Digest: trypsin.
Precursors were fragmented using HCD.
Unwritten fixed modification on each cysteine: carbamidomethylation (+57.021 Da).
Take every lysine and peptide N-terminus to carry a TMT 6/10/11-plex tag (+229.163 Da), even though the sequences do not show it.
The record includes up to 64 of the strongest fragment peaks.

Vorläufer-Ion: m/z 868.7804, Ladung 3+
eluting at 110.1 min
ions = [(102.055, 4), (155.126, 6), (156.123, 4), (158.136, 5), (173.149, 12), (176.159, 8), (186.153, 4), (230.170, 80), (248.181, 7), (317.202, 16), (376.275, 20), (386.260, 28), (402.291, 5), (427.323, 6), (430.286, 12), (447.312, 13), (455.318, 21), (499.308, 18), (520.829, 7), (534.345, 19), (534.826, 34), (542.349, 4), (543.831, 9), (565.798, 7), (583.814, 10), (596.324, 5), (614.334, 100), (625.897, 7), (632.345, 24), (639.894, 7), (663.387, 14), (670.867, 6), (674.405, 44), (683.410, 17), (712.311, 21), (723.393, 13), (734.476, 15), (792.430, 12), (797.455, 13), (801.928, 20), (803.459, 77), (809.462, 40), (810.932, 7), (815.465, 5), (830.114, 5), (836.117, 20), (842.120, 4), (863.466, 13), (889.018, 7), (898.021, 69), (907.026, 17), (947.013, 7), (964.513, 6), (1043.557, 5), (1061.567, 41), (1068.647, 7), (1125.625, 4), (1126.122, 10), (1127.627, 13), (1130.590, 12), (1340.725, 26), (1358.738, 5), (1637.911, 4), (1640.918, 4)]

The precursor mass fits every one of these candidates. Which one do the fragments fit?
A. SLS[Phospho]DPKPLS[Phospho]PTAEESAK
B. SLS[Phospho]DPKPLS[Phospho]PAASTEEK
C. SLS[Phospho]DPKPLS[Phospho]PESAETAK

The answer is SLS[Phospho]DPKPLS[Phospho]PTAEESAK, option A. b and y ion matches: 14 for A, 9 for B and 10 for C.

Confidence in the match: firm
What each peak is: [(102.055, "immonium E"), (230.170, "whole tag"), (317.202, "b1+"), (376.275, "y1+"), (402.291, "a2+"), (427.323, "int. PK-CO"), (430.286, "b2+"), (447.312, "y2+"), (455.318, "int. PK"), (499.308, "b3-H3PO4+"), (534.345, "y3+"), (534.826, "b6-H3PO4++"), (565.798, "y9-H3PO4++"), (583.814, "b6++"), (614.334, "b4-H3PO4+"), (632.345, "b7++"), (639.894, "b8-H3PO4++"), (663.387, "y4+"), (670.867, "y11-H3PO4++"), (712.311, "b4+"), (723.393, "b9-H3PO4++"), (792.430, "y5+"), (836.117, "precursor-H3PO4+++"), (863.466, "y6+"), (898.021, "y13-H3PO4++"), (947.013, "y13++"), (964.513, "y7+"), (1043.557, "y8-H2O+"), (1061.567, "y8+"), (1068.647, "b6-H3PO4+"), (1130.590, "y9-H3PO4+"), (1340.725, "y11-H3PO4+"), (1358.738, "b8-H2O+")]